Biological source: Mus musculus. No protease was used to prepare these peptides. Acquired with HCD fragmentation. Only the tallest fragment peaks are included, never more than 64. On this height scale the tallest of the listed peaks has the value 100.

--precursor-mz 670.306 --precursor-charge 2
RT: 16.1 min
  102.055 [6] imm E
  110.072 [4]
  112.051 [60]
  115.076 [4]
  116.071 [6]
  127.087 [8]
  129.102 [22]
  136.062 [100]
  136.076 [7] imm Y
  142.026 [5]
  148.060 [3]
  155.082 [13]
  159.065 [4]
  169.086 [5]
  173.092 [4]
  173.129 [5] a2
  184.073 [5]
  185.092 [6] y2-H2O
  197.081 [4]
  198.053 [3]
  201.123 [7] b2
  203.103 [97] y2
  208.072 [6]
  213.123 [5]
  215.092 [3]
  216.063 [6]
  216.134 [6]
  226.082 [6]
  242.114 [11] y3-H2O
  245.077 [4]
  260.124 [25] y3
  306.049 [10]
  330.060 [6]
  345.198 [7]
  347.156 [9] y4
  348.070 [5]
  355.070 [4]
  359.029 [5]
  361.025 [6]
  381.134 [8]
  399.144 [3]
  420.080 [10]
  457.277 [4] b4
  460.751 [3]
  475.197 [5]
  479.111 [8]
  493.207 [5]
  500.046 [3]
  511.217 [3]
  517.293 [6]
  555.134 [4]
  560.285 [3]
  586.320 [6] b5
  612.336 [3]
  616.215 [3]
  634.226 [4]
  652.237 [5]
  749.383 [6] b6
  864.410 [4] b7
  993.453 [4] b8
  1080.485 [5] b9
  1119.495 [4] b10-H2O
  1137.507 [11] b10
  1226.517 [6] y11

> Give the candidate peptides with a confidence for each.
ISKQEYDESGPS
Confidence: firm

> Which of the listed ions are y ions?
y2, y3, y4 and y11.